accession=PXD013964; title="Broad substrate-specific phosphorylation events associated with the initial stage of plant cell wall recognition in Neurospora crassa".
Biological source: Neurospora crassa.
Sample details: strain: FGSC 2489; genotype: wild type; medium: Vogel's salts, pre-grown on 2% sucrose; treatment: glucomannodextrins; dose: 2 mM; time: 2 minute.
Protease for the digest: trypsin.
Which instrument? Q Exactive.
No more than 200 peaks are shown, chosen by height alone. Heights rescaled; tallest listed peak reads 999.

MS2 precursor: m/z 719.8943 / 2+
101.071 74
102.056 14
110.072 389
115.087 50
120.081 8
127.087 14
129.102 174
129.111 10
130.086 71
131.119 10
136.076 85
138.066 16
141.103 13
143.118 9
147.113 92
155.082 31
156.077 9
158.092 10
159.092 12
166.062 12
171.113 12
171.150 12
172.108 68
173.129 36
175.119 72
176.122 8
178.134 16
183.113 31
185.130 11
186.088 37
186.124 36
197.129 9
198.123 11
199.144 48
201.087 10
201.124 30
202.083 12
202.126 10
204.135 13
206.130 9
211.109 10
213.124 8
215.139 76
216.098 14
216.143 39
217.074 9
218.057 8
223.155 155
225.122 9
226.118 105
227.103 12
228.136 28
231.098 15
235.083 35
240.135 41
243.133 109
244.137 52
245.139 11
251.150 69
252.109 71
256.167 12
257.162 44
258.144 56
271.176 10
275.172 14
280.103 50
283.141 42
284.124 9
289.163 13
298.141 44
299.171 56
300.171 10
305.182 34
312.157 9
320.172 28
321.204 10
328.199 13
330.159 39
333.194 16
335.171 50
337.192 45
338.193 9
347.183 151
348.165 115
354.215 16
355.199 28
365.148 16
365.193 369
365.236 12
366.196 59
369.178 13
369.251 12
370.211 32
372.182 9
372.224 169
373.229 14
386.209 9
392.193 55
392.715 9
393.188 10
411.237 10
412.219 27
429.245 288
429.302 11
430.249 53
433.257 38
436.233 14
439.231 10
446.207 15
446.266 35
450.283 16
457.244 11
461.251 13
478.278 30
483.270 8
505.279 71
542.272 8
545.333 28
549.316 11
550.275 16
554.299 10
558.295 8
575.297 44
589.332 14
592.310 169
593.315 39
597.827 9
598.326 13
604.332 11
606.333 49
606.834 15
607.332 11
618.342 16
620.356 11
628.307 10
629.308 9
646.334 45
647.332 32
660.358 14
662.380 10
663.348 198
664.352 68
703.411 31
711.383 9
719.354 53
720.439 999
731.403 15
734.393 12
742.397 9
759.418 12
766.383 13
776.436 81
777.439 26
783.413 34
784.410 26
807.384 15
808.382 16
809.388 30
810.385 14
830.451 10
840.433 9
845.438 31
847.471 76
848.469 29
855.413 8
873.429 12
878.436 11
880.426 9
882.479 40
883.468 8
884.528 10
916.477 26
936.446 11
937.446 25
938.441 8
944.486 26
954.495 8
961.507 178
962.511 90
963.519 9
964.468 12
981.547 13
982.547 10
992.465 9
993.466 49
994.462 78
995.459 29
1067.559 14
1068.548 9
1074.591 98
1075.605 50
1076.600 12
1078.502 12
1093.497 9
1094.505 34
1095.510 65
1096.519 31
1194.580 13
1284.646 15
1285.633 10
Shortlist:
1. LNHINALAYGPQK (confidence 0.99)
PTMs: none
Formula: C65H103N19O18
Bonds covered: 11 of 12
Protein: Alanine--tRNA ligase (ALA1, Q7SHP9)
Position in protein: 915-927
Precursor neutral mass: 1437.774 Da
Peak identities:
101.071 → imm(Q)
110.072 → imm(H)
127.087 → int GP-CO
129.102 → y1-H2O
130.086 → y1-NH3
136.076 → imm(Y)
147.113 → y1
155.082 → int GP
158.092 → int NA-CO
185.130 → int AL
186.088 → int NA
198.123 → int PQ-CO
211.109 → b2-NH3
223.155 → int HI-CO
226.118 → int PQ
228.136 → b2
251.150 → int HI
252.109 → int NH
256.167 → int ALA
257.162 → y2-H2O
258.144 → y2-NH3
275.172 → y2
283.141 → int GPQ
299.171 → int INA
300.171 → int INA isotope
337.192 → a3
338.193 → a3 isotope
347.183 → b3-H2O
348.165 → b3-NH3
354.215 → y3-H2O
355.199 → y3-NH3
365.193 → b3
366.196 → b3 isotope
370.211 → int NALA
372.224 → y3
373.229 → y3 isotope
411.237 → y4-H2O
412.219 → y4-NH3
429.245 → y4
430.249 → y4 isotope
436.233 → int HINA
450.283 → a4
461.251 → b4-NH3
478.278 → b4
575.297 → b5-NH3
592.310 → b5
593.315 → b5 isotope
597.827 → y11-NH3^2
606.333 → y11^2
606.834 → y11^2 isotope
607.332 → y11^2 2nd isotope
646.334 → b6-NH3
647.332 → b6-NH3 isotope
663.348 → b6
664.352 → b6 isotope
711.383 → parent-NH3^2
759.418 → b7-NH3
776.436 → b7
777.439 → b7 isotope
830.451 → b8-NH3
847.471 → b8
848.469 → b8 isotope
944.486 → y9-NH3
961.507 → y9
962.511 → y9 isotope
963.519 → y9 2nd isotope
1067.559 → b10
1074.591 → y10